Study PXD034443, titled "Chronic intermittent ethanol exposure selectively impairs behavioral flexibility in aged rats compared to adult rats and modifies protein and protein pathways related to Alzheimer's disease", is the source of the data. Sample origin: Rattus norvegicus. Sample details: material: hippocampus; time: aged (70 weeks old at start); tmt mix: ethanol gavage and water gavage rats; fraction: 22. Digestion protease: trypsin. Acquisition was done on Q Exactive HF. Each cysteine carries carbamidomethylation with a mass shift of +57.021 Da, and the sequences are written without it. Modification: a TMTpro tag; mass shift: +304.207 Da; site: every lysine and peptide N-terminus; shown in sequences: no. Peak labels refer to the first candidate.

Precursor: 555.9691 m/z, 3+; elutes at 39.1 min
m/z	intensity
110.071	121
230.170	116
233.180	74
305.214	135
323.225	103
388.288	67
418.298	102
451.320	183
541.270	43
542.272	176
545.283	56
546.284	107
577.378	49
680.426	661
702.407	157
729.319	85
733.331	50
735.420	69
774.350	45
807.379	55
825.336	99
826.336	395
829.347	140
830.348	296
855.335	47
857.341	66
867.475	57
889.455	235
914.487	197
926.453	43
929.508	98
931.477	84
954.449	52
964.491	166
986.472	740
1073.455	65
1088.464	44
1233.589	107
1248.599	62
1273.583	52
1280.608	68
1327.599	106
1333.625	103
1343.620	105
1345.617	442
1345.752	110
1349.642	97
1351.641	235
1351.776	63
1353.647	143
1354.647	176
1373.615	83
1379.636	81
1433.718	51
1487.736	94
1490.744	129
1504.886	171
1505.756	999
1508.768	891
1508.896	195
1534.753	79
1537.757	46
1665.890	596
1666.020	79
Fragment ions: intact tag 305.214, b1 418.298, y1 451.320, y4 680.426, b4 735.420, y7 931.477, b7 986.472, y10 1248.599, precursor 1665.890
Top hit: ITSEGGDGATK + a sodium ion in place of a proton (+21.982 Da) (site open)
Est. probability: 25%